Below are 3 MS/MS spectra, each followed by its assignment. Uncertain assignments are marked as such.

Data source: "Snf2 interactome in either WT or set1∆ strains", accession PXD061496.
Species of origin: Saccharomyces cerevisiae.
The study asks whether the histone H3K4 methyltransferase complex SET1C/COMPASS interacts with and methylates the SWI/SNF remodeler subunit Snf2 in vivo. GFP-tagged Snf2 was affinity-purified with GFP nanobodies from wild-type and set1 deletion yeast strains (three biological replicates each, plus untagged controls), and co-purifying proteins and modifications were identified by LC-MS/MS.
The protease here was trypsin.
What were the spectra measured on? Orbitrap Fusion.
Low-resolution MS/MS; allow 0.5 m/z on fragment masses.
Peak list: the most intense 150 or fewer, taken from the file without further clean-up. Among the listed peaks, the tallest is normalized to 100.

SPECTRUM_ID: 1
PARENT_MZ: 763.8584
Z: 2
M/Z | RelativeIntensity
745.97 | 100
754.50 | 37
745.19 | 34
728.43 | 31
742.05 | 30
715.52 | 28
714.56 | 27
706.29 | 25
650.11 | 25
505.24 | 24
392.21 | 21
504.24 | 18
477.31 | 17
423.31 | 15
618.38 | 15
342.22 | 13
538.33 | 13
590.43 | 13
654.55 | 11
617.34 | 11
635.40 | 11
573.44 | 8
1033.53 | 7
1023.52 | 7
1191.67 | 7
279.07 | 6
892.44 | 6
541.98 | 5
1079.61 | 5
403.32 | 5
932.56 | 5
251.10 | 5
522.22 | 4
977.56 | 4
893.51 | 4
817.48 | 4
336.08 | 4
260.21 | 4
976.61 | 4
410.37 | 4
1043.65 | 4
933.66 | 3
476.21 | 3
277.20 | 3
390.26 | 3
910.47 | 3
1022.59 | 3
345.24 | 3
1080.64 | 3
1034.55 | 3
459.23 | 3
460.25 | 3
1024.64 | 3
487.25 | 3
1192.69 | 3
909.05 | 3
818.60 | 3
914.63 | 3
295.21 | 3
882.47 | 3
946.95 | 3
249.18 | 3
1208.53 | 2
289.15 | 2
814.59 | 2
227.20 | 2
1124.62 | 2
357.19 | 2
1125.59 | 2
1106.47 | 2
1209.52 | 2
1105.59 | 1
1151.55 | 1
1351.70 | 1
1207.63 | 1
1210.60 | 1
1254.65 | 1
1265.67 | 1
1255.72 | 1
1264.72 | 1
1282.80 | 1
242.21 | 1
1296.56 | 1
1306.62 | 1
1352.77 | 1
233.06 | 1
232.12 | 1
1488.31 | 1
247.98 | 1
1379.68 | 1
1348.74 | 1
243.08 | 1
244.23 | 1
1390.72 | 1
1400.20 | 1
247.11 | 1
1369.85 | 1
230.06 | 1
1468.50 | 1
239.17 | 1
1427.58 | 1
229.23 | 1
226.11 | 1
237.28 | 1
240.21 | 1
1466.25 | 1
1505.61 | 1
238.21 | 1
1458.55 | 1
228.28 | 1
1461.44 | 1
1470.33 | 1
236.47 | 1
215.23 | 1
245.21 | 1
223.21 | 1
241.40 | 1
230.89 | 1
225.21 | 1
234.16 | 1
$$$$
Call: (cam)-YDSATDSLLTNGGR [45%]; alternatively YD(cam)SATDSLLTNGGR [30%]; alternatively something else [25%]
These differ only in where the modification sits.
Peaks accounted for, assuming the first: 289.15 -> y3, 403.32 -> y4, 504.24 -> y5, 617.34 -> y6, 817.48 -> y8, 932.56 -> y9, 1033.53 -> y10, 1191.67 -> y12, 336.08 -> b2, 423.31 -> b3, 910.47 -> b8, 1023.52 -> b9, 487.25 -> y5-17, 914.63 -> y9-18, 476.21 -> b4-18, 892.44 -> b8-18, 882.47 -> a8, 754.50 -> precursor-18^2, 818.60 -> y8+i, 893.51 -> b8-18+i, 933.66 -> y9+i, 1024.64 -> b9+i, 1034.55 -> y10+i, 1192.69 -> y12+i

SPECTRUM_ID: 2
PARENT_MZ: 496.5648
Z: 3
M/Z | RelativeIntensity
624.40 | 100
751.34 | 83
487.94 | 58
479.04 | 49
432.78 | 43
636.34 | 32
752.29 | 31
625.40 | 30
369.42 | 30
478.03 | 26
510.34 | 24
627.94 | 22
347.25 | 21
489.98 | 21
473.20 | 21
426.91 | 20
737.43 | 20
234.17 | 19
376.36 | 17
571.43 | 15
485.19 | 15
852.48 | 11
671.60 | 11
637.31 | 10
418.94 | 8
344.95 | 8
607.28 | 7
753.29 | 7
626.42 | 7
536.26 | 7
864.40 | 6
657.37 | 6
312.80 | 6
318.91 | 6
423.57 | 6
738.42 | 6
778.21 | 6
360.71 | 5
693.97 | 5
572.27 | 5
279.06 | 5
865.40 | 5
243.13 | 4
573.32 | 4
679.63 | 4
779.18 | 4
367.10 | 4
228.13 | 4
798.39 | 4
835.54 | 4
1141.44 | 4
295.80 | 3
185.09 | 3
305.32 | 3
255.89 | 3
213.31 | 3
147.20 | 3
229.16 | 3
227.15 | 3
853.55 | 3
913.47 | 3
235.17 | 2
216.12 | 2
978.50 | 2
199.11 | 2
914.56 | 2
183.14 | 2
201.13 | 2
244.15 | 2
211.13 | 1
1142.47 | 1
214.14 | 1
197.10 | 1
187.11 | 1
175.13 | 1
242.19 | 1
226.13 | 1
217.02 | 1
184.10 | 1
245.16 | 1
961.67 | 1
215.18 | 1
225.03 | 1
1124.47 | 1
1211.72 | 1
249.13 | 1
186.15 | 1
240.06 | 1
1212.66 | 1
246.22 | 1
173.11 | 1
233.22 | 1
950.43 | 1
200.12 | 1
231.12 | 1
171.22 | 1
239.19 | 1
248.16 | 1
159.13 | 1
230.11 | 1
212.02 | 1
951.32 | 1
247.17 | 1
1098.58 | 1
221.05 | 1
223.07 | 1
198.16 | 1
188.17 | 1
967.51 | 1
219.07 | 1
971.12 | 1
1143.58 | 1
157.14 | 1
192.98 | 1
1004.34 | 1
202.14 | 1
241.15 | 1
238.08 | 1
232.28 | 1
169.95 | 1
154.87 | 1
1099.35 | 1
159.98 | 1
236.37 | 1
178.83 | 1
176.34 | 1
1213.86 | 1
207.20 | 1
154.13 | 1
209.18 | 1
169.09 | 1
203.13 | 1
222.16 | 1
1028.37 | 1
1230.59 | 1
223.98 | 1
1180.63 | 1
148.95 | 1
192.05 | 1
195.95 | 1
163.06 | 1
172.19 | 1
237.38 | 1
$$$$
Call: HYN(deam)GYDINYISK [95%]
Protein's organism: Saccharomyces cerevisiae
Peaks accounted for: 147.20 -> y1, 234.17 -> y2, 347.25 -> y3, 510.34 -> y4, 624.40 -> y5, 312.80 -> y5^2, 737.43 -> y6, 369.42 -> y6^2, 852.48 -> y7, 426.91 -> y7^2, 473.20 -> b4, 636.34 -> b5, 751.34 -> b6, 376.36 -> b6^2, 864.40 -> b7, 432.78 -> b7^2, 978.50 -> b8, 489.98 -> b8^2, 1141.44 -> b9, 571.43 -> b9^2, 627.94 -> b10^2, 671.60 -> b11^2, 216.12 -> y2-18, 625.40 -> y5+i, 637.31 -> b5+i, 738.42 -> y6+i, 752.29 -> b6+i, 853.55 -> y7+i, 1142.47 -> b9+i

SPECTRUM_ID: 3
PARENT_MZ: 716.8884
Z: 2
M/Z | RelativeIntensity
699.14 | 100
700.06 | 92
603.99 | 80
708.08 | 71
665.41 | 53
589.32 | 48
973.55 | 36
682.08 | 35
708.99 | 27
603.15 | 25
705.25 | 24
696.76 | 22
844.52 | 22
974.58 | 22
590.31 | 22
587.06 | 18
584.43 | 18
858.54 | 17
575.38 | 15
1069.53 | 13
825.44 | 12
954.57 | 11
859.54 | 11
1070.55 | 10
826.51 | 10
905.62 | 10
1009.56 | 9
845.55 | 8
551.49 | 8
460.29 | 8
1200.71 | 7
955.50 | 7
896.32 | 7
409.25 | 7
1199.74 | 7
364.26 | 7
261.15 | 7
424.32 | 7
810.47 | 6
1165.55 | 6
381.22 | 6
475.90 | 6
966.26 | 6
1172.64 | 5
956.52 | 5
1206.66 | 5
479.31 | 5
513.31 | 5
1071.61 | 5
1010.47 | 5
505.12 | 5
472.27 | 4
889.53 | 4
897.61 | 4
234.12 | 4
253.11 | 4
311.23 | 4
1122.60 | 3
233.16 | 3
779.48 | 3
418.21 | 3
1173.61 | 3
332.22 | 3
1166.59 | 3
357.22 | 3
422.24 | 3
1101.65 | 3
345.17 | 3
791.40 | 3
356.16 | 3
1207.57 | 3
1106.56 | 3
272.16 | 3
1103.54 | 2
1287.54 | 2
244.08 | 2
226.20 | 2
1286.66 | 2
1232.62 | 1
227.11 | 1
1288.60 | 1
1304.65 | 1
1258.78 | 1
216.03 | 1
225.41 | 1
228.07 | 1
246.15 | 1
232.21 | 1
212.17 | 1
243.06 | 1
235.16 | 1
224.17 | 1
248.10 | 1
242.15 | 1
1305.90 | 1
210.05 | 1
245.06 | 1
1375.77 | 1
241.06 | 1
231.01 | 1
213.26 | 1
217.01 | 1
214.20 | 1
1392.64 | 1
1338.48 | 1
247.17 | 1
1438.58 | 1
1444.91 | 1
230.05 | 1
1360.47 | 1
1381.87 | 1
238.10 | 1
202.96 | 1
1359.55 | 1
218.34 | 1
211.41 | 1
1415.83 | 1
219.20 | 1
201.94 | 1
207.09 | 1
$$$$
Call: FLAKN(deam)GVIPEESK [99%]
Protein's organism: Saccharomyces cerevisiae
Peaks accounted for: 234.12 -> y2, 589.32 -> y5, 858.54 -> y8, 973.55 -> y9, 1101.65 -> y10, 551.49 -> y10^2, 1172.64 -> y11, 587.06 -> y11^2, 261.15 -> b2, 332.22 -> b3, 460.29 -> b4, 575.38 -> b5, 844.52 -> b8, 1199.74 -> b11, 345.17 -> y3-18, 233.16 -> a2, 708.08 -> precursor-18^2, 590.31 -> y5+i, 845.55 -> b8+i, 859.54 -> y8+i, 974.58 -> y9+i, 1173.61 -> y11+i